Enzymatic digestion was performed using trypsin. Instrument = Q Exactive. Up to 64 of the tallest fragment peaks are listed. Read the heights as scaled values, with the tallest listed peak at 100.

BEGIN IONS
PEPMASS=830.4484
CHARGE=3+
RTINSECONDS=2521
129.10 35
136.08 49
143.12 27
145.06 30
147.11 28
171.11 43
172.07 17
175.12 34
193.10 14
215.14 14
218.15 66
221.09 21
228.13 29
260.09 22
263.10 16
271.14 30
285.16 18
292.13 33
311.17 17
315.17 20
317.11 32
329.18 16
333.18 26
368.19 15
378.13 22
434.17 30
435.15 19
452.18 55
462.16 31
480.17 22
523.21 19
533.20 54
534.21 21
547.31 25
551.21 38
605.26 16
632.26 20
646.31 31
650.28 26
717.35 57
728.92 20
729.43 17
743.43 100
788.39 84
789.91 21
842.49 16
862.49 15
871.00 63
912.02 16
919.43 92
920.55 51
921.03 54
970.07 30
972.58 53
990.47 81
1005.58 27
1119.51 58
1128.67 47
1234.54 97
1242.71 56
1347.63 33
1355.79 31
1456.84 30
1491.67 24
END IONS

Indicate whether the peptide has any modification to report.
No modifications to list.

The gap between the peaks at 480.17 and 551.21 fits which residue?
The two peaks differ by 71.04; this matches alanine (A), residue mass 71.04.

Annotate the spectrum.
129.10: y1-H2O
136.08: immonium Y
145.06: b2
147.11: y1
172.07: int. GN
193.10: int. GY-CO
215.14: int. LT
218.15: y2
221.09: int. GY
260.09: b3
271.14: int. VGN
285.16: int. GNL
292.13: int. GYA
311.17: int. NLT-H2O
315.17: y3-H2O
317.11: b4
329.18: int. NLT
333.18: y3
452.18: a5
462.16: b5-H2O
480.17: b5
523.21: a6
533.20: b6-H2O
547.31: y5
551.21: b6
632.26: b7-H2O
650.28: b7
728.92: y14(2+)
743.43: y7
842.49: y16(2+)
862.49: y17-NH3(2+)
871.00: y17(2+)
912.02: y18-NH3(2+)
970.07: y19(2+)
972.58: y9
1005.58: y20(2+)
1128.67: y11
1242.71: y12
1355.79: y13
1456.84: y14

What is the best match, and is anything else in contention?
{"SGDGYAVVGNLTLNGVTKPVTLDAK": "99%"}
Likely co-fragmented peptide: VAGSLDEAMAALNEDR, 2+, precursor 831.40. Ions: b2 171.11, y1 175.12, b3 228.13, y5 646.31, y6 717.35, y7 788.39, y8 919.43, y9 990.47, y10 1119.51, y11 1234.54, y12 1347.63, y14 1491.67